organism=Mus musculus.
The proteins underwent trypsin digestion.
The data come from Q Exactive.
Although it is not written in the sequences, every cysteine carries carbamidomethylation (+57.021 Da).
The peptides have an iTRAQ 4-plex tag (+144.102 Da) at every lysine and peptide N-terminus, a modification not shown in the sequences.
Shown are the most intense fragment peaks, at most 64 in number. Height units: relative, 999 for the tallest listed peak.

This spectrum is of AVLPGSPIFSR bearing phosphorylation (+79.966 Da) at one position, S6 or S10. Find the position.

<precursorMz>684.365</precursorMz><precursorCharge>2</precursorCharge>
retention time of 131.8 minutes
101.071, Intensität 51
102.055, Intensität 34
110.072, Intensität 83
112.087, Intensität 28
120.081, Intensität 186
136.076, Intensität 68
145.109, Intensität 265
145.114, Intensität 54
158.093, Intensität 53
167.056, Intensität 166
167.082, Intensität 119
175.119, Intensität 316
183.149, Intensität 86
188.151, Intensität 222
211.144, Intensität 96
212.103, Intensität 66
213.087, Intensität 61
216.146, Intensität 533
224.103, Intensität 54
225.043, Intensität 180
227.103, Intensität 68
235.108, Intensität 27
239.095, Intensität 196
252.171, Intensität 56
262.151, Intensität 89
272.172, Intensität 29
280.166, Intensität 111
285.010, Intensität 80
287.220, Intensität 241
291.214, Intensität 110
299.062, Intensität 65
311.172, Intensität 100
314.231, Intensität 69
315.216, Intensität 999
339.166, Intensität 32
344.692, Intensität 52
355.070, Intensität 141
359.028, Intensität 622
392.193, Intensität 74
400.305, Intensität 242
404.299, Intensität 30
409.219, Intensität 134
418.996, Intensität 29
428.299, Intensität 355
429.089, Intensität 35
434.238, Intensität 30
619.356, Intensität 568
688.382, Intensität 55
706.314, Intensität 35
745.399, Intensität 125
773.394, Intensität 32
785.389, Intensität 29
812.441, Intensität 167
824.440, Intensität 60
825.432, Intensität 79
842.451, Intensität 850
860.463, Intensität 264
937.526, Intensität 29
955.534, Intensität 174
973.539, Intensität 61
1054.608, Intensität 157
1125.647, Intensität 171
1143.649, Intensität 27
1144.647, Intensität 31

The site is S6, that is, AVLPGS[+79.9663]PIFSR. The assignment to S6 agrees with y2 at 262.151, y3 at 409.219 and y5 at 619.356, while the assignment to S10 does not.

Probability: 99%
Fragment assignments: immonium R-NH3 = 112.087; immonium F = 120.081; cleaved tag = 145.109; y1-NH3 = 158.093; y1 = 175.119; int LP-CO = 183.149; a1 = 188.151; int LP = 211.144; b1 = 216.146; int FS = 235.108; y2 = 262.151; a2 = 287.220; b2 = 315.216; y6-H3PO4²⁺ = 344.692; y3-NH3 = 392.193; a3 = 400.305; y3 = 409.219; b3 = 428.299; y5 = 619.356; y6-H3PO4 = 688.382; y7-H3PO4 = 745.399; y8-H3PO4 = 842.451; y9-H3PO4 = 955.534; y10-H3PO4 = 1054.608